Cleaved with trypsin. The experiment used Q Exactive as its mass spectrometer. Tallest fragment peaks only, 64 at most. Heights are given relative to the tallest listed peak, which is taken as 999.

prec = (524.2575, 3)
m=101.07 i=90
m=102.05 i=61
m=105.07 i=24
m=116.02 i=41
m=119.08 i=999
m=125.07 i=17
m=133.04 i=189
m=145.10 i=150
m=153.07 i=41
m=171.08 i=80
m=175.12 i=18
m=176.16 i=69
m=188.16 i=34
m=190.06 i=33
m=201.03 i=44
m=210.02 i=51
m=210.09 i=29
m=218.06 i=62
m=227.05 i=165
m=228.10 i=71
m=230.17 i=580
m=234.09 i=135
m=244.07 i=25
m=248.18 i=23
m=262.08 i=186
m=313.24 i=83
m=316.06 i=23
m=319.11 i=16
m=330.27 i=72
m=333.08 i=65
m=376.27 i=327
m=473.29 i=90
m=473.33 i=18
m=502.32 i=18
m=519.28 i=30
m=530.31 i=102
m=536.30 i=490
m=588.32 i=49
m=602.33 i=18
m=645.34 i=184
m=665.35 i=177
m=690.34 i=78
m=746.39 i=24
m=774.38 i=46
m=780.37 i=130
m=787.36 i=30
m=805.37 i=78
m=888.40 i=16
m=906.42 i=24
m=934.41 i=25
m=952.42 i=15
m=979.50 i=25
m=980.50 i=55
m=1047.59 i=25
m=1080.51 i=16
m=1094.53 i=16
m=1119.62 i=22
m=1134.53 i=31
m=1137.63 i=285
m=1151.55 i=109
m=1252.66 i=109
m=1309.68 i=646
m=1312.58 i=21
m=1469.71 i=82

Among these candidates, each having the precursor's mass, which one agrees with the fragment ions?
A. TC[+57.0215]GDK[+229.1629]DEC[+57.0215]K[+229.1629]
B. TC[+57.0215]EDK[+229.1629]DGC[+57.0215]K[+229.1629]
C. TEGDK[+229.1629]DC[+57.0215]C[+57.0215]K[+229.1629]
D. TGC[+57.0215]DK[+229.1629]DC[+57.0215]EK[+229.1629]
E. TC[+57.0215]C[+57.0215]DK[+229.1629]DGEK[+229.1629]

The answer is A. Counting the matched b and y ions gives 11 for A, 5 for B, 3 for C, 8 for D and 4 for E.

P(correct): 0.99
Annotated peaks: immonium E = 102.05; immonium C(cam) = 133.04; intact tag = 230.17; a2 = 234.09; b2-18 = 244.07; b2 = 262.08; b3 = 319.11; int(C[+57.0215]GD) = 333.08; y1 = 376.27; y2-17 = 519.28; int(GDK[+229.1629]) = 530.31; y2 = 536.30; int(DK[+229.1629]D) = 588.32; int(K[+229.1629]DE) = 602.33; int(GDK[+229.1629]D) = 645.34; y3 = 665.35; int(C[+57.0215]GDK[+229.1629]) = 690.34; y4 = 780.37; b6-18 = 888.40; b6 = 906.42; y5-18 = 1119.62; y5 = 1137.63; y6 = 1252.66; y7 = 1309.68; y8 = 1469.71